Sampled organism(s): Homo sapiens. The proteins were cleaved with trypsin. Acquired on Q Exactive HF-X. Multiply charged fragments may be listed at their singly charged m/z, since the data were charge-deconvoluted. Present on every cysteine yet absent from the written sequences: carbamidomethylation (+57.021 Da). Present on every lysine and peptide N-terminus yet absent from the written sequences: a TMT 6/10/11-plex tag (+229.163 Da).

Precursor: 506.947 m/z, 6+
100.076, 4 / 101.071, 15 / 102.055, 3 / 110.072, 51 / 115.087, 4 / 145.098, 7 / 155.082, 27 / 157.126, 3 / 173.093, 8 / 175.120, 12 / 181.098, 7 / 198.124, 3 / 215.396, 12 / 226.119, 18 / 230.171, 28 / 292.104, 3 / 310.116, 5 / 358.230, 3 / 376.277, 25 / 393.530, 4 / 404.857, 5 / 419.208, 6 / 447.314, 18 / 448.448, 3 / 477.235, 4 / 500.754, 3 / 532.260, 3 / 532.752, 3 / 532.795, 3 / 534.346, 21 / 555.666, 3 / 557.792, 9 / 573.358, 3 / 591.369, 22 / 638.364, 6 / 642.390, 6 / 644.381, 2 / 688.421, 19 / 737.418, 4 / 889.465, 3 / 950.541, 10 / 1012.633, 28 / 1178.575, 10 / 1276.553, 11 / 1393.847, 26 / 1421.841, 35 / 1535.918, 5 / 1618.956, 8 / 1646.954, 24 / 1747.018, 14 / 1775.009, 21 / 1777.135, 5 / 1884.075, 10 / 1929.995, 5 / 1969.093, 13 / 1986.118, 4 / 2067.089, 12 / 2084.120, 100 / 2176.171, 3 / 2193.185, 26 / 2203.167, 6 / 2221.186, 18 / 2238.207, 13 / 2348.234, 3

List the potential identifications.
QQRPPGGNKPQQHGDHQPGSAK
Match probability: 99%

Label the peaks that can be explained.
y1 at 376.277 | y2 at 447.314 | y3 at 534.346 | y4 at 591.369 | y5 at 688.421 | b1 at 358.230 | b3 at 642.390 | b7 at 950.541 | b8++ at 532.795 | b9 at 1421.841 | b11 at 1646.954 | b12 at 1775.009 | b14 at 1969.093 | b15 at 2084.120 | b16 at 2221.186 | y4-H2O at 573.358 | b15-NH3 at 2067.089 | b16-H2O at 2203.167 | a9 at 1393.847 | a11 at 1618.956 | a12 at 1747.018 | a16 at 2193.185 | PG internal at 155.082 | PQ-CO internal at 198.124 | PQ internal at 226.119 | HGD internal at 310.116 | imm. Q at 101.071 | imm. H at 110.072 | intact tag at 230.171

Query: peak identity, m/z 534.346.
m/z 534.346 is assigned as y3, that is, the last 3 residues (SAK), charge 1+.

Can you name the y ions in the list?
y1, y2, y3, y4 and y5.

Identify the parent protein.
CBP80/20-dependent translation initiation factor (CTIF, O43310), residues 197 to 218.